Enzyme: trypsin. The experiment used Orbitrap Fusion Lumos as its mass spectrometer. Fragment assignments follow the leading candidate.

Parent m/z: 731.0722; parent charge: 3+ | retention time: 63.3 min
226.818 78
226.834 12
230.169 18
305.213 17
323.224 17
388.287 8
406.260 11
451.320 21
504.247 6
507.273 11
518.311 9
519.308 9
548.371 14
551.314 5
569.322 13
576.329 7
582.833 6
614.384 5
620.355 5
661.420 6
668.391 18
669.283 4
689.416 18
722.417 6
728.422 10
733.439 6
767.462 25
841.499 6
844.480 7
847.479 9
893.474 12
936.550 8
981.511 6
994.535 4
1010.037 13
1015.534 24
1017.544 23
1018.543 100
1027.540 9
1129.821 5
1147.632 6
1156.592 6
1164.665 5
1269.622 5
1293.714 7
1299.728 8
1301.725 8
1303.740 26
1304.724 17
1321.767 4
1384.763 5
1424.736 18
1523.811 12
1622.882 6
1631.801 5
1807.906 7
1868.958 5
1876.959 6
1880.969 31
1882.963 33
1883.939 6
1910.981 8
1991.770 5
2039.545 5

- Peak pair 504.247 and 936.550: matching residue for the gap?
  They sit 432.303 apart, and that matches lysine (K) with a TMTpro tag (residue mass 432.302).

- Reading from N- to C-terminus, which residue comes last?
  R (arginine).

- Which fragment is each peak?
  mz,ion
504.247,y4
936.550,y5 +K[+304.2071]
518.311,y6++ +V
1164.665,y7 +E
582.833,y7++
1293.714,y8 +E
1424.736,y9 +M
1523.811,y10 +V
1622.882,y11 +V
893.474,y12++ +Y
406.260,b1 +[+304.2071]-T
569.322,b2 +Y
668.391,b3 +V
767.462,b4 +V
1027.540,b6 +ME
1156.592,b7 +E
844.480,b9++ +VK[+304.2071]
1147.632,y7-NH3
551.314,b2-H2O
661.420,internal EVK[+304.2071]
305.213,cleaved tag

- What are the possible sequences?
  [+304.2071]-TYVVMEEVK[+304.2071]QSNR (prob. 0.99)

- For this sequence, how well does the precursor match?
  The mass error is -0.7 ppm, as the calculated m/z is 731.0727.

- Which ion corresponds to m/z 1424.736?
  What appears at m/z 1424.736 is y9, namely the last 9 residues (MEEVKQSNR), charge 1+.